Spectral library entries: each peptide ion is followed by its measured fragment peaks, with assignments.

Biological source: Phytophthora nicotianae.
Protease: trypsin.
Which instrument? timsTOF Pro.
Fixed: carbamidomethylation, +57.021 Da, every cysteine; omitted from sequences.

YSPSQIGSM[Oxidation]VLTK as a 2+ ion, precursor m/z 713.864
426.233	3	PSQI internal
429.272	4	?
488.297	3	?
518.272	3	?
556.815	3	?
559.269	3	?
573.287	2	?
583.282	3	?
589.320	5	?
630.799	2	?
639.312	8	?
647.820	2	?
676.334	11	b6
705.359	5	parent-17^2
747.364	3	?
751.406	32	y7
834.404	4	?
836.413	11	?
838.400	3	?
864.487	11	y8
866.486	2	?
935.502	8	?
979.455	2	?
986.531	4	?
988.539	3	?
992.534	4	y9
997.464	26	?
1034.552	3	?
1063.389	2	?
1079.582	7	y10
1106.548	5	?
1135.602	5	?
1159.609	12	y11-17
1176.628	100	y11
1178.632	24	?
1181.569	6	?
1263.662	21	y12
1391.668	7	?
1408.707	20	?
1426.721	61	parent
How sure: 99%